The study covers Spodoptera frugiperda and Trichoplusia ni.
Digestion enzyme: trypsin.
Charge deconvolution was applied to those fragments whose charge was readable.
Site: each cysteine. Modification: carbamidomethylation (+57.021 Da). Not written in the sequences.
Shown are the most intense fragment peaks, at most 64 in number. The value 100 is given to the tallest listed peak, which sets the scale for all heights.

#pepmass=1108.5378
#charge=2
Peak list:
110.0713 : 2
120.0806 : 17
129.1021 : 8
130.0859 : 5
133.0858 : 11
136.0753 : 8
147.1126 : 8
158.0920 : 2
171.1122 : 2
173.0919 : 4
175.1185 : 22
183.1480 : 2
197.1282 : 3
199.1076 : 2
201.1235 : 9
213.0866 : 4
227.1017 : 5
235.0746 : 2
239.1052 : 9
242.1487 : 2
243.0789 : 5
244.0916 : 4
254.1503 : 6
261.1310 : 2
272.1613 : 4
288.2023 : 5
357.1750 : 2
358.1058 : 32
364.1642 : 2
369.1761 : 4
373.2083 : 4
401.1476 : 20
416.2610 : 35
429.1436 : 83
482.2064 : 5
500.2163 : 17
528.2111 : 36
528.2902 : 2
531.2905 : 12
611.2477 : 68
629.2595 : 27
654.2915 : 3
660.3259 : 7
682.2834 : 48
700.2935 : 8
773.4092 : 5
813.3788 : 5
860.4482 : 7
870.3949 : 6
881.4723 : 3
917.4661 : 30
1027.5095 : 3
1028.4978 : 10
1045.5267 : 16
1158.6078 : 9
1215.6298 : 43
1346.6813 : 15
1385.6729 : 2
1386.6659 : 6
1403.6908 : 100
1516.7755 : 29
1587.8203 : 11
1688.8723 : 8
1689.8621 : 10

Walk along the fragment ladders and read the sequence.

Precursor: m/z 1108.5378; charge: 2+; neutral mass: 2215.061 Da.

In the y series, reading runs from the C-terminus and begins at water plus a proton (19.018):
y1 175.1185: +156.1007 = R
y2 288.2023: +113.0838 = L/I
y3 416.2610: +128.0587 = Q
y4 531.2905: +115.0295 = D
y5 660.3259: +129.0354 = E
y6 773.4092: +113.0833 = L/I
y7 860.4482: +87.0390 = S
y8 917.4661: +57.0179 = G
y9 1045.5267: +128.0606 = Q
y10 1158.6078: +113.0811 = L/I
y11 1215.6298: +57.0220 = G
y12 1346.6813: +131.0515 = M
y13 1403.6908: +57.0095 = G
y14 1516.7755: +113.0847 = L/I
y15 1587.8203: +71.0448 = A
y16 1688.8723: +101.0520 = T
Difference between MH+ and the last y ion: 527.20 = an unread stretch

Reading the b ions from the N-terminus, with a proton (1.007) as the start:
b ion 243.0789: +242.0716 = an unread stretch
b ion 358.1058: +115.0269 = D
b ion 429.1436: +71.0378 = A
b ion 528.2111: +99.0675 = V
b ion 629.2595: +101.0484 = T
b ion 700.2935: +71.0340 = A
b ion 813.3788: +113.0853 = L/I
b ion 870.3949: +57.0161 = G

From these steps alone: {242.0716}DAVTALGMGLQGSLEDQLR. L stands for leucine or isoleucine, which have the same mass.

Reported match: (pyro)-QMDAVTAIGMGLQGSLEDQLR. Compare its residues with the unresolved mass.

242.0716 Da is (pyro)-QM, whose residues add up to 242.073.
The whole peptide comes to 2215.061 Da, against 2215.061 measured.

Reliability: confident, 99%
Peak assignments:
158.09 → y1-NH3
171.11 → int. AV
173.09 → int. TA
175.12 → y1
201.12 → int. VT
242.15 → int. LQ
243.08 → b2
244.09 → int. DQ
254.15 → int. AVT-H2O
272.16 → int. AVT
288.20 → y2
357.18 → int. DQL
358.11 → b3
401.15 → a4
416.26 → y3
429.14 → b4
500.22 → a5
528.21 → b5
531.29 → y4
611.25 → b6-H2O
629.26 → b6
660.33 → y5
682.28 → b7-H2O
700.29 → b7
773.41 → y6
813.38 → b8
860.45 → y7
870.39 → b9
917.47 → y8
1027.51 → y9-H2O
1028.50 → y9-NH3
1045.53 → y9
1158.61 → y10
1215.63 → y11
1346.68 → y12
1385.67 → y13-H2O
1386.67 → y13-NH3
1403.69 → y13
1516.78 → y14
1587.82 → y15
1688.87 → y16
1689.86 → y16 isotope